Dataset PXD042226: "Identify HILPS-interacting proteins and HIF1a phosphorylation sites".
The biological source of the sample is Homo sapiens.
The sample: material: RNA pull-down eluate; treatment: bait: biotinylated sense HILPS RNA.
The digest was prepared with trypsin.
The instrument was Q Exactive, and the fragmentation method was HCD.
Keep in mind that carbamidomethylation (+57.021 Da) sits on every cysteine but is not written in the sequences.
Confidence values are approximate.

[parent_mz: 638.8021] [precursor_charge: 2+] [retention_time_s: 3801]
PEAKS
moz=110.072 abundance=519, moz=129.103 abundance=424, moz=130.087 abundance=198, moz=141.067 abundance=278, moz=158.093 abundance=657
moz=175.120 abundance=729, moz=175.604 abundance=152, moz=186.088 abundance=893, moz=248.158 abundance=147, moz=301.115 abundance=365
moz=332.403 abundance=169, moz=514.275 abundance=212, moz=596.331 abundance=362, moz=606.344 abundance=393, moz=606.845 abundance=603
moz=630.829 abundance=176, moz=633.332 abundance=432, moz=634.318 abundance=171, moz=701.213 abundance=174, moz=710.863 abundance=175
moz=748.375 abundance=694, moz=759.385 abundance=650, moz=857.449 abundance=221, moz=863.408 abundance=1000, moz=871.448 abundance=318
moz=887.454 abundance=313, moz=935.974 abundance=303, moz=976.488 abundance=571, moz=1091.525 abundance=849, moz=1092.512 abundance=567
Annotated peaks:
ion	m/z
imm(H)	110.072
a2	158.093
y1	175.120
b2	186.088
b3	301.115
y4	514.275
y6	748.375
y7	863.408
y8	976.488
y9	1091.525
ID: NADLDSFTTHR
Match confidence: 99%
PTMs: none
Chemical formula: C53H81N17O20
Calculated monoisotopic mass: 1275.5844 Da
Matched intensity: 51%
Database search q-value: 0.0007
Taxon: Homo sapiens
Measured neutral mass: 1275.590 Da